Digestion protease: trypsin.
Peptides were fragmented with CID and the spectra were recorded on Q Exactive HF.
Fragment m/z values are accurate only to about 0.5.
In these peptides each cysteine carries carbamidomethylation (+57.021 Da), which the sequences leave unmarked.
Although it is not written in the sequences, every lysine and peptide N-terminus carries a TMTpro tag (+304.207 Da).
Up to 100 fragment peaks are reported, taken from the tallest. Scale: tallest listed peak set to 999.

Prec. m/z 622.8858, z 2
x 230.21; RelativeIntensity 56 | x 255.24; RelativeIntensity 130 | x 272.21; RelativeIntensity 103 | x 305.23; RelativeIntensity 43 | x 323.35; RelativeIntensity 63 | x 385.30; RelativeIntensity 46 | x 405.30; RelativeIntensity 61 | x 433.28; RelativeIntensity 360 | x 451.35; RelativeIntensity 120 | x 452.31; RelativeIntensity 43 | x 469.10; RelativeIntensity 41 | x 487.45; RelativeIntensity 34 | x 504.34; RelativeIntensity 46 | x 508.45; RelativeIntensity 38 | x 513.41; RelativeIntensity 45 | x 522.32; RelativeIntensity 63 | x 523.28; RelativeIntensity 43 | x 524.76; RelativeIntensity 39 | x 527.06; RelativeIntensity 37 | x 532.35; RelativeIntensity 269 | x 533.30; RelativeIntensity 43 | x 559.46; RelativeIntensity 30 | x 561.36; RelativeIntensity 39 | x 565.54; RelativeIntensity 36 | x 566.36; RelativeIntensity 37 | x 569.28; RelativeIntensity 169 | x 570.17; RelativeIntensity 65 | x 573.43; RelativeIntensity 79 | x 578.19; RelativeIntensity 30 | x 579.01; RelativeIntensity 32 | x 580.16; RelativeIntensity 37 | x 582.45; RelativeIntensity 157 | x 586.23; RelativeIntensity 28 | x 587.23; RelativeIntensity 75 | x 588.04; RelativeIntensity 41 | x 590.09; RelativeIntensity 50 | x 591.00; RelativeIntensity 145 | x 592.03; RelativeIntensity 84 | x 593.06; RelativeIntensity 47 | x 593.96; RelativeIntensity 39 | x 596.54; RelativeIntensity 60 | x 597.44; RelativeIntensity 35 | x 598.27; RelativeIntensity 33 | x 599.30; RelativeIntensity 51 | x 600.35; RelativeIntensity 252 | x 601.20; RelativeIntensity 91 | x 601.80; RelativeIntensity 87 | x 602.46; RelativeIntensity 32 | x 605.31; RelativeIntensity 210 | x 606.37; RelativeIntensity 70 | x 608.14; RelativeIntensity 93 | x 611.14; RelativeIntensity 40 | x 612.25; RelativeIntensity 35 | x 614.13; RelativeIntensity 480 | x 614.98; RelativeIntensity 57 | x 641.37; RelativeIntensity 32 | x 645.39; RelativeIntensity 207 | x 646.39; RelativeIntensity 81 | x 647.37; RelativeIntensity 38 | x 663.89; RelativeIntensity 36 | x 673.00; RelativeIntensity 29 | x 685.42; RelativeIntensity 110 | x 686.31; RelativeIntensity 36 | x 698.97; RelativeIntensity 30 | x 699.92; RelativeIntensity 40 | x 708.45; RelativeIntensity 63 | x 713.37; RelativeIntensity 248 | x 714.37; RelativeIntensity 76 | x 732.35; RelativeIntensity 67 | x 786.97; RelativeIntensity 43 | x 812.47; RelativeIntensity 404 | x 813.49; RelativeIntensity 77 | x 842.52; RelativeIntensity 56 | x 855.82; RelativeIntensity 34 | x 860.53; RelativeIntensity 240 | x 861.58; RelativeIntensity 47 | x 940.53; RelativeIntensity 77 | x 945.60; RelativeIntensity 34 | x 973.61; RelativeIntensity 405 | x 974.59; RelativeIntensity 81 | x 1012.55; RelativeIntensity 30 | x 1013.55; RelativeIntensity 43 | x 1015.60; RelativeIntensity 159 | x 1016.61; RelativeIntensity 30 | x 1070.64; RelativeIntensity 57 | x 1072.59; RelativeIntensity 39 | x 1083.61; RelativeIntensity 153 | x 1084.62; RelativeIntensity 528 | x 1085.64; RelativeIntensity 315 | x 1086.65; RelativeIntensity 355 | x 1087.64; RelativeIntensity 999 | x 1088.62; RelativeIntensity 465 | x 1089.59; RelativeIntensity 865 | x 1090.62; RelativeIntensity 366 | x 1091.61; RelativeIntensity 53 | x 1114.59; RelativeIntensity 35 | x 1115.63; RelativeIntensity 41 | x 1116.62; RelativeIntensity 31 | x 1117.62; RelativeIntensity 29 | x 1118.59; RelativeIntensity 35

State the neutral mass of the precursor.
1243.757 Da. Working: subtract the proton mass 1.00728 from the m/z, then multiply by 2.

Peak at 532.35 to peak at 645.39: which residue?
Subtraction gives 113.04, which matches the residue mass of leucine or isoleucine (L/I) (113.08).

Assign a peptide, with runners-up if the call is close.
QVISQLPR
Certainty: 99%

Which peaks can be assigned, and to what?
272.21 = y2, 385.30 = y3, 513.41 = y4, 600.35 = y5, 713.37 = y6, 812.47 = y7, 433.28 = b1, 532.35 = b2, 645.39 = b3, 860.53 = b5, 973.61 = b6, 1070.64 = b7, 255.24 = y2-NH3, 842.52 = b5-H2O, 405.30 = a1, 504.34 = a2, 614.13 = p-H2O^2+, 533.30 = b2 13C, 601.20 = y5 13C, 646.39 = b3 13C, 813.49 = y7 13C, 861.58 = b5 13C, 974.59 = b6 13C

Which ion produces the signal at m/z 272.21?
Peak at m/z 272.21, assigned y2: the last 2 residues (PR), charge 1+.

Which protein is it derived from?
Inositol polyphosphate 5-phosphatase OCRL (OCRL, Q01968), residues 823 to 830.

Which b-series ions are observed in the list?
b1, b2, b3, b5, b6 and b7.

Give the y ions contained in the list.
y2, y3, y4, y5, y6 and y7.